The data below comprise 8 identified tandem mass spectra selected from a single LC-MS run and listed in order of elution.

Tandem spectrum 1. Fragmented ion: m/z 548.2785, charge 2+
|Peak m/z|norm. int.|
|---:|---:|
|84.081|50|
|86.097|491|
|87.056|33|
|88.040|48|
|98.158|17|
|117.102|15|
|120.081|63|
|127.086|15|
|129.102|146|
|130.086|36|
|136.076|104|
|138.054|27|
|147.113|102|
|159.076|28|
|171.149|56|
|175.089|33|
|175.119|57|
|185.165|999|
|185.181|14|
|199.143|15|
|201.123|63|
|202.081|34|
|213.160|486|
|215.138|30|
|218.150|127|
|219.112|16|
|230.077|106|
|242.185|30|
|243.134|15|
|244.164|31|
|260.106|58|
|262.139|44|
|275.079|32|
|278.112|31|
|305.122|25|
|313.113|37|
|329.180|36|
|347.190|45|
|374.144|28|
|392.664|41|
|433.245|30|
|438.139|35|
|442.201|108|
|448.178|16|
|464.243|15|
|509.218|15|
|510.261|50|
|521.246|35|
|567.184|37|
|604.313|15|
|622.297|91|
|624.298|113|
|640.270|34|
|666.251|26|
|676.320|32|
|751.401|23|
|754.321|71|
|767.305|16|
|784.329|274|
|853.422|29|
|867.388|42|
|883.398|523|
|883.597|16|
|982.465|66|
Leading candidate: LVVC(+57.02)NYEAK (confidence 99%)
Mods: carbamidomethylation on C4
Calculated monoisotopic mass: 1094.5430 Da
Species: Psylliodes chrysocephalus
Neutral mass: 1094.542 Da
Assignments: y1 at 147.11; y2 at 218.15; y3 at 347.19; y4 at 510.26; y5 at 624.30; y6 at 784.33; y6²⁺ at 392.66; y7 at 883.40; y7²⁺ at 442.20; y8 at 982.47; b2 at 213.16; y1-H2O at 129.10; y1-NH3 at 130.09; y2-NH3 at 201.12; y3-H2O at 329.18; y6-NH3 at 767.31; a2 at 185.17; internal-VV-CO at 171.15; internal-VV at 199.14; internal-VC(+57.02) at 260.11; internal-C(+57.02)N at 275.08; internal-NY at 278.11; internal-C(+57.02)NYE at 567.18; K-NH3 immonium at 84.08; L/I immonium at 86.10; N immonium at 87.06; Y immonium at 136.08

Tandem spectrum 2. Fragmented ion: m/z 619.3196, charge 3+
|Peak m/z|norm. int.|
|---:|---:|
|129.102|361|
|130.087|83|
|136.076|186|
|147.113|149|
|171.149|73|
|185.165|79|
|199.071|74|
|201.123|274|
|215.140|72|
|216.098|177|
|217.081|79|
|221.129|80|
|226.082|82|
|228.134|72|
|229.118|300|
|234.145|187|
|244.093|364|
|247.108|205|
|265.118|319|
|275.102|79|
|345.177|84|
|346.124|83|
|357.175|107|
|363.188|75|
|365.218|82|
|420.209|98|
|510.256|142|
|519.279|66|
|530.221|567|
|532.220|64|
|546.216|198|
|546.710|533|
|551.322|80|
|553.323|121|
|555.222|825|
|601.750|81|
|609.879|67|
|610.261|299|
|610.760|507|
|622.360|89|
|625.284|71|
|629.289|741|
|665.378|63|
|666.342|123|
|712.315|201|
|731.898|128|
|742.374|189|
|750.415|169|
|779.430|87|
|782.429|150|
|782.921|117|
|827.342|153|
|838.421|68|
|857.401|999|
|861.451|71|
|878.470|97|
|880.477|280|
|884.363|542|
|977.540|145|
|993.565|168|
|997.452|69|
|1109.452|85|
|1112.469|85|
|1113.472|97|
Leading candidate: EYTDELKVQGAASVFAK (confidence 99%)
Mods: none
Calculated monoisotopic mass: 1854.9363 Da
Species: Psylliodes chrysocephalus
Neutral mass: 1854.937 Da
Assignments: y1 at 147.11; y3 at 365.22; y5 at 551.32; y6 at 622.36; y8 at 750.42; y9 at 878.47; y10 at 977.54; y11²⁺ at 553.32; y14²⁺ at 731.90; y15²⁺ at 782.43; y1-H2O at 129.10; y1-NH3 at 130.09; y2-NH3 at 201.12; y9-NH3 at 861.45; y13-H2O²⁺ at 665.38; b2-H2O at 275.10; a2 at 265.12; Y immonium at 136.08
Further peaks fit a co-eluting peptide: NEITLFVGSEK, 2+, precursor 618.83. Ions: b2 at 244.09; b3 at 357.18; y3 at 363.19; y4 at 420.21; y5 at 519.28; y6 at 666.34; y7 at 779.43; y8 at 880.48; y9 at 993.57

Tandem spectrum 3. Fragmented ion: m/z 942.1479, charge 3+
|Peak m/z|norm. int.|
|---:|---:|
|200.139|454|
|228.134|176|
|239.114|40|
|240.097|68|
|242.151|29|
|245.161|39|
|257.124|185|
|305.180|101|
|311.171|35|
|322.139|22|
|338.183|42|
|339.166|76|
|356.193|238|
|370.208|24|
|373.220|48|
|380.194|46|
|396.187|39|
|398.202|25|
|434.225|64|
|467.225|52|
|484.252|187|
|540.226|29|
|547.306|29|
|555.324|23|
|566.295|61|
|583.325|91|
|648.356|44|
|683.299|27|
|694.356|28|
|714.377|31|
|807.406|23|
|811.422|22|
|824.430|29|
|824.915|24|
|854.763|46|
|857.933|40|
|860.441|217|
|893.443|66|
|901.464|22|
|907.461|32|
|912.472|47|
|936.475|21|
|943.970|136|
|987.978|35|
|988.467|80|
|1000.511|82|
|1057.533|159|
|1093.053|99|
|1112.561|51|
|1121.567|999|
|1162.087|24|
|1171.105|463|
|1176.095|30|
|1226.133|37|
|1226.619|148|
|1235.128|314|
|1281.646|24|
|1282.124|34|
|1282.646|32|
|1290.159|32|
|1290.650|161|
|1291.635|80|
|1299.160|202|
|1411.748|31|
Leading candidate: NIQQVGANLTATSDRETITYTLEGTK (confidence 99%)
Mods: none
Calculated monoisotopic mass: 2823.4250 Da
Species: Psylliodes chrysocephalus
Neutral mass: 2823.422 Da
Assignments: y3 at 305.18; y4 at 434.23; y5 at 547.31; y6 at 648.36; y7 at 811.42; y8 at 912.47; y12 at 1411.75; y14²⁺ at 807.41; y15²⁺ at 857.93; y16²⁺ at 893.44; y17²⁺ at 943.97; y18²⁺ at 1000.51; y19²⁺ at 1057.53; y20²⁺ at 1093.05; y21²⁺ at 1121.57; y22²⁺ at 1171.11; y23²⁺ at 1235.13; y24²⁺ at 1299.16; b2 at 228.13; b3 at 356.19; b4 at 484.25; b5 at 583.33; y21-H2O²⁺ at 1112.56; y22-H2O²⁺ at 1162.09; y23-H2O²⁺ at 1226.13; y23-NH3²⁺ at 1226.62; y24-H2O²⁺ at 1290.16; y24-NH3²⁺ at 1290.65; b3-H2O at 338.18; b3-NH3 at 339.17; b4-NH3 at 467.23; b5-NH3 at 566.30; b7-NH3 at 694.36; b13-NH3 at 1281.65; a2 at 200.14; a5 at 555.32; prec-NH3³⁺ at 936.48; internal-IQ at 242.15; internal-QQ at 257.12; internal-IQQ at 370.21; b13-NH3+i at 1282.65

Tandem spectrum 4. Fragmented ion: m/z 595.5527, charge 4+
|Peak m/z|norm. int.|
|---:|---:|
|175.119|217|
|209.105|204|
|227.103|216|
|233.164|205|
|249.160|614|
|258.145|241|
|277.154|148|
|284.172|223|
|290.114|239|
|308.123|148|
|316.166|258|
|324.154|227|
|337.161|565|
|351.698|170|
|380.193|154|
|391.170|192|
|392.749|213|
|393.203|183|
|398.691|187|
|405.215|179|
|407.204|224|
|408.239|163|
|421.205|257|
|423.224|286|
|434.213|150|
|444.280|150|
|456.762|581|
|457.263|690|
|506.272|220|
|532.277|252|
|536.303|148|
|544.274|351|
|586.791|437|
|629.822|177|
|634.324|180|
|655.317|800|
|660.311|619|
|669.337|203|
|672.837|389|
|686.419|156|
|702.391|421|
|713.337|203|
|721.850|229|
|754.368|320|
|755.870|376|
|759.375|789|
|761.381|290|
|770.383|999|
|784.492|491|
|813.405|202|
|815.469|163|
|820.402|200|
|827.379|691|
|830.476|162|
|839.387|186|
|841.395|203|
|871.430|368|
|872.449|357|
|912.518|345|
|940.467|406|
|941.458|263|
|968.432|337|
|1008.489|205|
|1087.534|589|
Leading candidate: AHQPPEVLYSGIFINNEWHK (confidence 99%)
Mods: none
Calculated monoisotopic mass: 2378.1808 Da
Species: Psylliodes chrysocephalus
Neutral mass: 2378.182 Da
Assignments: y2 at 284.17; y5 at 713.34; y6 at 827.38; y7 at 940.47; y8 at 1087.53; y8²⁺ at 544.27; y11²⁺ at 672.84; y12²⁺ at 754.37; b2 at 209.11; b3 at 337.16; b4 at 434.21; b6 at 660.31; b7 at 759.38; b7²⁺ at 380.19; b8 at 872.45; internal-SGI at 258.15; internal-YSG-H2O at 290.11; internal-YSG at 308.12; internal-PPE at 324.15; internal-SGIF at 405.22; internal-LYSG at 421.21; internal-PPEV at 423.22
Further peaks fit a co-eluting peptide: GREPSQWPSSIFHTTYPFSR, 4+, precursor 595.79. Ions: y1 at 175.12; y4 at 506.27; b6 at 655.32; y5 at 669.34; y6 at 770.38; b7 at 841.40; y7 at 871.43; y8 at 1008.49

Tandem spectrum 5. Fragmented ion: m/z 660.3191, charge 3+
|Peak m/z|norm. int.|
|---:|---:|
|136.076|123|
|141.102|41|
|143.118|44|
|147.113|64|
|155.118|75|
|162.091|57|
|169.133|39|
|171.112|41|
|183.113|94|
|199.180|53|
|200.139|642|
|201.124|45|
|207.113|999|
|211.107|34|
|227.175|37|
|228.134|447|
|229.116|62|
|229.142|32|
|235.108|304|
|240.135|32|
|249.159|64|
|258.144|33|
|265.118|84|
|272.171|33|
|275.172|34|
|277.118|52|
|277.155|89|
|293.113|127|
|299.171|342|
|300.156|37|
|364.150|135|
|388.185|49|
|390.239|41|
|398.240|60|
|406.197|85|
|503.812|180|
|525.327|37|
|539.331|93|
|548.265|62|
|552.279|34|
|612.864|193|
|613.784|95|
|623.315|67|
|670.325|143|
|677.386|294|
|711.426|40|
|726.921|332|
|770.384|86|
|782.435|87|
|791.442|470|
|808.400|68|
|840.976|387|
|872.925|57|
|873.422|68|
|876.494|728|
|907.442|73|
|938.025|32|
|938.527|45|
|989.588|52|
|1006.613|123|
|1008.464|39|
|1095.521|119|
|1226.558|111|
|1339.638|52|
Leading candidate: SFEYLLMSTHFANYQK (confidence 99%)
Mods: none
Calculated monoisotopic mass: 1977.9295 Da
Species: Psylliodes chrysocephalus
Neutral mass: 1977.935 Da
Assignments: y1 at 147.11; y2 at 275.17; y4 at 552.28; y5 at 623.32; y6 at 770.38; y7 at 907.44; y9 at 1095.52; y9²⁺ at 548.27; y10 at 1226.56; y10²⁺ at 613.78; y11 at 1339.64; y11²⁺ at 670.33; y13²⁺ at 808.40; y14²⁺ at 872.93; b2 at 235.11; b3 at 364.15; y2-NH3 at 258.14; y3-NH3²⁺ at 211.11; a2 at 207.11; internal-EYL-H2O at 388.19; internal-YLL at 390.24; internal-EYL at 406.20; Y immonium at 136.08; y14²⁺+i at 873.42

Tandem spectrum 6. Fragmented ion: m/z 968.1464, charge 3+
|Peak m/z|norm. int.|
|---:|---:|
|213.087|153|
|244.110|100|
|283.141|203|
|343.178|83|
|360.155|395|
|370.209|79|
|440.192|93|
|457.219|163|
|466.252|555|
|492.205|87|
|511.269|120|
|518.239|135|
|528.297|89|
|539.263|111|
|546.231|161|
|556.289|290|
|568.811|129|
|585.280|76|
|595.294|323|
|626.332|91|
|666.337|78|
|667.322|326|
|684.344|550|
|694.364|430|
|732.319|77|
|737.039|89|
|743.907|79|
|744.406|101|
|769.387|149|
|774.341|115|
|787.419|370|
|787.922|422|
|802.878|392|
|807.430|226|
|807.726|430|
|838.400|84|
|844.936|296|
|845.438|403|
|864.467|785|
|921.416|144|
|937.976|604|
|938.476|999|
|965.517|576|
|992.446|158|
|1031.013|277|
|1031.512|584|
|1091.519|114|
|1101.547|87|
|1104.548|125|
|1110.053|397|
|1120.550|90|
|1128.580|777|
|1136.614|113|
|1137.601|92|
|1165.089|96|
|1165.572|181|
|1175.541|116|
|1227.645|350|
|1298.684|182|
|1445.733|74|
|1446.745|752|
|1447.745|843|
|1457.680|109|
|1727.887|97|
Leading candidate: WGVNVQPYSGSPANFAVYTGIVEPHGR (confidence 99%)
Mods: none
Calculated monoisotopic mass: 2901.4198 Da
Species: Psylliodes chrysocephalus
Neutral mass: 2901.417 Da
Assignments: y4 at 466.25; y5 at 595.29; y6 at 694.36; y8 at 864.47; y9 at 965.52; y10 at 1128.58; y11 at 1227.65; y12 at 1298.68; y16 at 1727.89; y21²⁺ at 1110.05; b2 at 244.11; b3 at 343.18; b4 at 457.22; b5 at 556.29; b6 at 684.34; b11 at 1175.54; b14 at 1457.68; y22-NH3²⁺ at 1165.57; b4-NH3 at 440.19; b5-NH3 at 539.26; b6-H2O at 666.34; b6-NH3 at 667.32; a5 at 528.30; internal-PAN at 283.14; internal-GVNV at 370.21; internal-PYSGS at 492.21

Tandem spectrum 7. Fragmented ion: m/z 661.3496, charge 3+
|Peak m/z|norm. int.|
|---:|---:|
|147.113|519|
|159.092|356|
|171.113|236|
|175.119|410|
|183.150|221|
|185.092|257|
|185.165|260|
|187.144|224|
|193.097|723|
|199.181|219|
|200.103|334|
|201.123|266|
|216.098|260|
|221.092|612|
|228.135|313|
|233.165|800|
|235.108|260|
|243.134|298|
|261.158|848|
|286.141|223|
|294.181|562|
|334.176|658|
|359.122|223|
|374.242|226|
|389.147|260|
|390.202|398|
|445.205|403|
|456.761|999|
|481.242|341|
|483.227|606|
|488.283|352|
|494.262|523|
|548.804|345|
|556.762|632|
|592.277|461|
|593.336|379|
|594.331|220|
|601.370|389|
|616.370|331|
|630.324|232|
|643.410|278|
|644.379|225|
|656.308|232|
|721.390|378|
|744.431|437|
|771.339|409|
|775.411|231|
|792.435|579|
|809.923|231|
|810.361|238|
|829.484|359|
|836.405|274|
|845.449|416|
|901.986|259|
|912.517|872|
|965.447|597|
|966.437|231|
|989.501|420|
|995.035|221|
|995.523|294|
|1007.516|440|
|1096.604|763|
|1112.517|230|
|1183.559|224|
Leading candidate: GYIFIEYPSPAQAVEAVK (confidence 99%)
Mods: none
Calculated monoisotopic mass: 1981.0197 Da
Species: Psylliodes chrysocephalus
Neutral mass: 1981.027 Da
Assignments: y1 at 147.11; y6 at 616.37; y7 at 744.43; y9 at 912.52; y9²⁺ at 456.76; y11 at 1096.60; y11²⁺ at 548.80; b2 at 221.09; b3 at 334.18; b4 at 481.24; b5 at 594.33; a2 at 193.10; internal-FIE at 390.20
Further peaks fit a co-eluting peptide: VHGHEYLEFAQDDIC(+57.02)DLLNLNK, 4+, precursor 661.57. Ions: y2 at 261.16; y3 at 374.24; y4 at 488.28; y5 at 601.37; y7 at 829.48; b7 at 836.41; b8 at 965.45; b9 at 1112.52; b10 at 1183.56

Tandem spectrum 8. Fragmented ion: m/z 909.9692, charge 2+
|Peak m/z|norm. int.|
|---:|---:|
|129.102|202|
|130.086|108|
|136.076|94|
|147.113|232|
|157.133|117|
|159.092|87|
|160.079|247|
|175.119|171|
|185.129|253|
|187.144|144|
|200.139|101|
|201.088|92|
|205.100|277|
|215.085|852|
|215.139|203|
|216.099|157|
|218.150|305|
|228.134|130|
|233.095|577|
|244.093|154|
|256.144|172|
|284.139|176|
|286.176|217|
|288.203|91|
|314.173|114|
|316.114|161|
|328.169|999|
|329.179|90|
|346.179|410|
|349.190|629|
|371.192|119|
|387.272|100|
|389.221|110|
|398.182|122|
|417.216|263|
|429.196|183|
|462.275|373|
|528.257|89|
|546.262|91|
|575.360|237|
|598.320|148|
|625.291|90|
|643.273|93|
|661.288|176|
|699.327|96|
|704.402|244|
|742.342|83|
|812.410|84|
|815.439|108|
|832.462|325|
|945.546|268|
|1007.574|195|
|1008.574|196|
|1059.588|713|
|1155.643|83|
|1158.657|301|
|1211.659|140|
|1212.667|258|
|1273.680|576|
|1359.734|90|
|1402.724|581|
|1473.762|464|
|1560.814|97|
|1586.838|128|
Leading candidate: MTLAEDVNLQELIMAK (confidence 99%)
Mods: none
Calculated monoisotopic mass: 1817.9267 Da
Species: Psylliodes chrysocephalus
Neutral mass: 1817.924 Da
Assignments: y1 at 147.11; y2 at 218.15; y3 at 349.19; y4 at 462.28; y5 at 575.36; y6 at 704.40; y7 at 832.46; y8 at 945.55; y9 at 1059.59; y10 at 1158.66; y11 at 1273.68; y12 at 1402.72; y13 at 1473.76; y14 at 1586.84; b2 at 233.10; b3 at 346.18; b4 at 417.22; b5 at 546.26; b6 at 661.29; y1-H2O at 129.10; y1-NH3 at 130.09; y2-H2O at 200.14; y7-NH3 at 815.44; b2-H2O at 215.09; b3-H2O at 328.17; b6-H2O at 643.27; b7-H2O at 742.34; a2 at 205.10; a4 at 389.22; internal-LA-CO at 157.13; internal-LA at 185.13; internal-TL-CO at 187.14; internal-AE at 201.09; internal-TL at 215.14; internal-NL at 228.13; internal-TLA at 286.18; internal-LAE at 314.17; internal-AED at 316.11; internal-LQE at 371.19; internal-LAED at 429.20

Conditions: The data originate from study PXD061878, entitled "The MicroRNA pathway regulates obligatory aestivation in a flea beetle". Organism(s): Psylliodes chrysocephalus. Conditions of this sample: material: whole body, adult females (pool of 4). Protease for the digest: trypsin. Spectra from Q Exactive, fragmentation method HCD.